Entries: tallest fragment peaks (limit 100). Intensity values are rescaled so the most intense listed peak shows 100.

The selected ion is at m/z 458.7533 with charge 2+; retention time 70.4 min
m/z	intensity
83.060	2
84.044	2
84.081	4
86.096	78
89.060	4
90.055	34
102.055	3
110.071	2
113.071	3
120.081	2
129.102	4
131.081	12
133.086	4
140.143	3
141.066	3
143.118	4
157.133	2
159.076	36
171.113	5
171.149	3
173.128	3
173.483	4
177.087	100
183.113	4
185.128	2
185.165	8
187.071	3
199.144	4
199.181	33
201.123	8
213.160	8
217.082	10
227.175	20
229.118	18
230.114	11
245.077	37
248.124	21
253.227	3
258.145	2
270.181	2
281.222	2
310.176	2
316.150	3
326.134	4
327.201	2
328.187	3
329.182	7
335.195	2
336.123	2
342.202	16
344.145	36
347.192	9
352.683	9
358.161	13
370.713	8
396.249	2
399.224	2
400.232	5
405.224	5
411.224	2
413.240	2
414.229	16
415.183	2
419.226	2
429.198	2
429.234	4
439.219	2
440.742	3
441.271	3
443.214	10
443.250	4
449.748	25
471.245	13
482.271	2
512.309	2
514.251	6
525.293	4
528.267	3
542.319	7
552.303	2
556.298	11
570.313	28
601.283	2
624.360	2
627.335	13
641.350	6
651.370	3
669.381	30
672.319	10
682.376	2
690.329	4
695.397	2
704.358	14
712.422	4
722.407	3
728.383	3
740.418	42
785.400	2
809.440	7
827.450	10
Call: LLDEVVASA (prob. 0.99)
Mods: none
Formula: C40H69N9O15
Theoretical neutral mass: 915.4913 Da
Share of listed intensity explained: 76%
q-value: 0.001
Organism: Homo sapiens
What each peak is: 90.055 [y1 +A], 177.087 [y2 +S], 248.124 [y3 +A], 347.192 [y4 +V], 690.329 [y7 +DEV], 227.175 [b2 +LL], 342.202 [b3 +D], 471.245 [b4 +E], 570.313 [b5 +V], 669.381 [b6 +V], 740.418 [b7 +A], 827.450 [b8 +S], 159.076 [y2-18], 230.114 [y3-18], 329.182 [y4-18], 672.319 [y7-18], 785.400 [y8-18], 552.303 [b5-18], 651.370 [b6-18], 722.407 [b7-18], 809.440 [b8-18], 199.181 [a2], 443.250 [a4], 542.319 [a5], 712.422 [a7], 449.748 [p-18^2], 143.118 [int VA-28], 171.113 [int VA], 171.149 [int VV-28], 199.144 [int VV], 201.123 [int LD-28], 217.082 [int DE-28], 229.118 [int LD], 245.077 [int DE], 258.145 [int VAS], 270.181 [int VVA], 310.176 [int EVV-18], 326.134 [int DEV-18], 328.187 [int EVV], 344.145 [int DEV], 358.161 [int LDE], 399.224 [int EVVA], 443.214 [int DEVV], 84.044 [immonium E-18], 86.096 [immonium L/I], 102.055 [immonium E]

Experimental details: Sampled organism(s): Homo sapiens. Sample preparation did not include digestion with a protease. The instrument in this experiment was Orbitrap Fusion; ions were fragmented by HCD.